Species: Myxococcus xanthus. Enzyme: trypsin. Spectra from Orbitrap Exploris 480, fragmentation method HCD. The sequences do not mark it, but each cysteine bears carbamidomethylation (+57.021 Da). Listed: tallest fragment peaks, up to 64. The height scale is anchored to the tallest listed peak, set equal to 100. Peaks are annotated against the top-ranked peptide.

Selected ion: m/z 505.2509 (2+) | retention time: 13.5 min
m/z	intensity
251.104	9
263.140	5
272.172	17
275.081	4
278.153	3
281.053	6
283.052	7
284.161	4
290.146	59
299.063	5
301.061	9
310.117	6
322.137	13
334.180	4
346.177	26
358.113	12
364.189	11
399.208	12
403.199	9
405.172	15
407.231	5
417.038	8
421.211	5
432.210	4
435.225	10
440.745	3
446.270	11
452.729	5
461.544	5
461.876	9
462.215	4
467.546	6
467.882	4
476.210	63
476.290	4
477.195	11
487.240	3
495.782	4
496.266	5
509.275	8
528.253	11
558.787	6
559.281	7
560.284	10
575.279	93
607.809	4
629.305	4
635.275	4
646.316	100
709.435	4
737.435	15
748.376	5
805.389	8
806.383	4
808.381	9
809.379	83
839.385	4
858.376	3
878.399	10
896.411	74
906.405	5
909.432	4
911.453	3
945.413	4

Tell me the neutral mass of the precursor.
1008.487 Da, from (m/z − 1.00728) × 2.

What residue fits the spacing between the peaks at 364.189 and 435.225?
Gap: 71.036 | Match: alanine (A) | Residue mass: 71.037

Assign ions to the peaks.
646.32 = y6, 575.28 = y5, 809.38 = y7, 896.41 = y8, 476.21 = y4, 290.15 = y2, 346.18 = b3-H2O, 405.17 = y3, 322.14 = int. SYA, 364.19 = b3, 878.40 = y8-H2O, 435.23 = b4, 251.10 = int. SY, 421.21 = int. SYAV, 407.23 = a4

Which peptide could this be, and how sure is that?
LSYAVADDR - near certain

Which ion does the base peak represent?
m/z 646.316 corresponds to y6, i.e. the last 6 residues (AVADDR), charge 1+.

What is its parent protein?
Crp/Fnr family transcriptional regulator (BHS09_31385, A0AAE6G5I9), residues 63 to 71.